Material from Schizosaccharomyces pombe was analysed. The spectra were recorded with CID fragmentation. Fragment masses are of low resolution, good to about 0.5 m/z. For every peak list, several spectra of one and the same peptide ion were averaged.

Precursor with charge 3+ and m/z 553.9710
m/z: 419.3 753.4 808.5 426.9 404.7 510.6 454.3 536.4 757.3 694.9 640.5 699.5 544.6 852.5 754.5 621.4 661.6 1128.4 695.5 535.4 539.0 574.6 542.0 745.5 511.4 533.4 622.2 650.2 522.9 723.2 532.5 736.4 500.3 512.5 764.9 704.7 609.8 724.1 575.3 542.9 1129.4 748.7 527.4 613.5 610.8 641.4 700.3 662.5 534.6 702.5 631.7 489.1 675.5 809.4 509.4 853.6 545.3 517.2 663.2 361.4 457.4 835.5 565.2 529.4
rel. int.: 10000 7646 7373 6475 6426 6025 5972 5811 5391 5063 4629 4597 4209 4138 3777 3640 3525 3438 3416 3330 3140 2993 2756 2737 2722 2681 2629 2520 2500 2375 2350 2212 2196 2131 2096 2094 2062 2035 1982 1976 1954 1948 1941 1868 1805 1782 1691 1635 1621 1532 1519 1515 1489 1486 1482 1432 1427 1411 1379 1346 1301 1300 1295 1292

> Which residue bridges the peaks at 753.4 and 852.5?
gap=99.1; residue=valine (V); residue mass=99.1

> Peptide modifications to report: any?
Yes. On the peptide: oxidation on M9.

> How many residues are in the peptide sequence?
Residue count: 15.

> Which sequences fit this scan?
LGLDLQLVM[+15.9949]ELGQSK
Est. probability: 99%

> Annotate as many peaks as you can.
- y7++, 404.7
- y4+, 419.3
- b8++, 426.9
- y8++, 454.3
- b9++, 500.3
- y9++, 510.6
- y5+, 532.5
- b10++, 565.2
- y10++, 575.3
- b11++, 621.4
- y11++, 631.7
- b6+, 640.5
- b6+ isotope, 641.4
- b12++, 650.2
- y6+, 661.6
- y6+ isotope, 662.5
- y13++, 745.5
- b14-H2O++, 748.7
- b7+, 753.4
- b7+ isotope, 754.5
- b14++, 757.3
- y7+, 808.5
- y7+ isotope, 809.4
- b8+, 852.5
- b8+ isotope, 853.6

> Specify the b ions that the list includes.
b6, b7, b8, b9, b10, b11, b12 and b14.

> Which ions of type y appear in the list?
y4, y5, y6, y7, y8, y9, y10, y11 and y13.

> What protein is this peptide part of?
Cardiolipin synthase (CMP-forming) / mitochondrial hydrolase fusion protein (crd1, O13899), residues 192 to 206.

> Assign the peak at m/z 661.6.
m/z: 661.6 | Ion: y6+ | Description: the last 6 residues (ELGQSK), charge 1+